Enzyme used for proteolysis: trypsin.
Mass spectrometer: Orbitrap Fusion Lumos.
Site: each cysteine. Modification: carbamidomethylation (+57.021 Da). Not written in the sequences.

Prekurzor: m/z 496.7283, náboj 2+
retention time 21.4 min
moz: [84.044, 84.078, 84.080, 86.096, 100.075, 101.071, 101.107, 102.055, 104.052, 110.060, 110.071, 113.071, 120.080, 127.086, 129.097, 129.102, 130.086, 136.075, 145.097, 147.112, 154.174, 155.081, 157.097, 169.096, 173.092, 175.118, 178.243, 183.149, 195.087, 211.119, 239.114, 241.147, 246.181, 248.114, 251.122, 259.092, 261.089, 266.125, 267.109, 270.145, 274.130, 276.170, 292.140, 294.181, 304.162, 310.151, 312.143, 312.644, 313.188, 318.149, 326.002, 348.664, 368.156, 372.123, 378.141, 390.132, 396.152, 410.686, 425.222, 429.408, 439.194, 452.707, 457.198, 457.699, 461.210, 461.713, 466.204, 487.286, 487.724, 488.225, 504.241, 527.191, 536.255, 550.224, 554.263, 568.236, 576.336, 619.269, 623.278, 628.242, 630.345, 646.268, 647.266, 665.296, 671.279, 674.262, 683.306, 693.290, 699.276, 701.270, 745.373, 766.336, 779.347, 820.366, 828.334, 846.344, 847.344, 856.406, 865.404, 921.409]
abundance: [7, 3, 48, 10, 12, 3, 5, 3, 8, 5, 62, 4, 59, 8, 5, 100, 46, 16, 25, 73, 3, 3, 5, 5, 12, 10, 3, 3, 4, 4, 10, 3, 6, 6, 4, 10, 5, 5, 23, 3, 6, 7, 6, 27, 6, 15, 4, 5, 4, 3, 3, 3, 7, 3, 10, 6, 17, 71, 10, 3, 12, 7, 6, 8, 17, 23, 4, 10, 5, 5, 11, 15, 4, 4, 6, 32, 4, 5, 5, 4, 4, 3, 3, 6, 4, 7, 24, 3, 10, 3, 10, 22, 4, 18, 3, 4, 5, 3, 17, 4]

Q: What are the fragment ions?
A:
* 84.04 = imm E-H2O
* 84.08 = imm K-NH3
* 101.11 = imm K
* 102.06 = imm E
* 104.05 = imm M
* 110.07 = imm H
* 120.08 = imm F
* 129.10 = y1-H2O
* 130.09 = y1-NH3
* 145.10 = a2
* 147.11 = y1
* 155.08 = b2-H2O
* 173.09 = b2
* 211.12 = internal-TH-CO
* 239.11 = internal-TH
* 259.09 = internal-EE
* 261.09 = internal-EM
* 267.11 = internal-HE
* 276.17 = y2-H2O
* 292.14 = b3-H2O
* 294.18 = y2
* 310.15 = b3
* 368.16 = internal-THE
* 372.12 = internal-EEM-H2O
* 378.14 = internal-HEE-H2O
* 390.13 = internal-EEM
* 396.15 = internal-HEE
* 410.69 = y6 2+
* 425.22 = y3
* 439.19 = b4
* 461.21 = y7 2+
* 487.72 = p-H2O 2+
* 488.23 = p-H2O 2+ 13C
* 527.19 = internal-HEEM
* 536.26 = y4-H2O
* 550.22 = b5-H2O
* 554.26 = y4
* 568.24 = b5
* 665.30 = y5-H2O
* 671.28 = a6
* 683.31 = y5
* 699.28 = b6
* 820.37 = y6
* 828.33 = b7-H2O
* 846.34 = b7
* 921.41 = y7

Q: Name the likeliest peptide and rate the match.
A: ATHEEMFK (prob. 99%)